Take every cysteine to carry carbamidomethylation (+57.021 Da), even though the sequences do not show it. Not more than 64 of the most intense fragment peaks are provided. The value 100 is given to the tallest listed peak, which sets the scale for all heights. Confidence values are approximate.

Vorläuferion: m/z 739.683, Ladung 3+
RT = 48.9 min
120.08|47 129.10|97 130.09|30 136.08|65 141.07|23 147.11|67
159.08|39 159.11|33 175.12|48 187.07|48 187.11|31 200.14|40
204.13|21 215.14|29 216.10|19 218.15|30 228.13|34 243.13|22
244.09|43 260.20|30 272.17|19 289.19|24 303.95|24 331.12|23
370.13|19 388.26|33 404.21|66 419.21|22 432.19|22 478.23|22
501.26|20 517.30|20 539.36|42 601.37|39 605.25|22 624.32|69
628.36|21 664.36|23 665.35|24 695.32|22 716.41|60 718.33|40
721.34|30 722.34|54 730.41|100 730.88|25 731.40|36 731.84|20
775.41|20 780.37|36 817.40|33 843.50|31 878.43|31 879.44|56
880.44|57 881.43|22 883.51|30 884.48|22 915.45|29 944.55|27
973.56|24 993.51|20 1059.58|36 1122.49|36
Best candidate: DAGSGPPATEGSMDTLENVQLK (confidence 99%)
PTMs: none
Monoisotopic mass: 2216.0267 Da
Intensity explained: 32%
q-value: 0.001
Source protein: Testis-specific Y-encoded-like protein 5 (TSPYL5, Q86VY4)
Protein positions: 190-211
Peak annotations:
120.08|47 [n/a] 129.10|97 [y_1-H2O] 130.09|30 [y_1-NH3] 136.08|65 [n/a] 141.07|23 [n/a] 147.11|67 [y_1]
159.08|39 [a_2] 159.11|33 [n/a] 175.12|48 [n/a] 187.07|48 [b_2] 187.11|31 [n/a] 200.14|40 [n/a]
204.13|21 [n/a] 215.14|29 [n/a] 216.10|19 [a_3] 218.15|30 [n/a] 228.13|34 [n/a] 243.13|22 [n/a]
244.09|43 [b_3] 260.20|30 [y_2] 272.17|19 [n/a] 289.19|24 [n/a] 303.95|24 [n/a] 331.12|23 [b_4]
370.13|19 [b_5-H2O] 388.26|33 [y_3] 404.21|66 [n/a] 419.21|22 [n/a] 432.19|22 [n/a] 478.23|22 [n/a]
501.26|20 [n/a] 517.30|20 [n/a] 539.36|42 [n/a] 601.37|39 [y_5] 605.25|22 [n/a] 624.32|69 [n/a]
628.36|21 [n/a] 664.36|23 [n/a] 665.35|24 [n/a] 695.32|22 [n/a] 716.41|60 [n/a] 718.33|40 [n/a]
721.34|30 [n/a] 722.34|54 [n/a] 730.41|100 [y_6] 730.88|25 [n/a] 731.40|36 [n/a] 731.84|20 [n/a]
775.41|20 [n/a] 780.37|36 [n/a] 817.40|33 [n/a] 843.50|31 [y_7] 878.43|31 [n/a] 879.44|56 [n/a]
880.44|57 [n/a] 881.43|22 [n/a] 883.51|30 [n/a] 884.48|22 [n/a] 915.45|29 [y_17++] 944.55|27 [y_8]
973.56|24 [n/a] 993.51|20 [n/a] 1059.58|36 [y_9] 1122.49|36 [n/a]

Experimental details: The sample comes from Homo sapiens. Experimental condition: run type: blank. The protease here was trypsin. Spectra were recorded on Q Exactive HF using HCD fragmentation.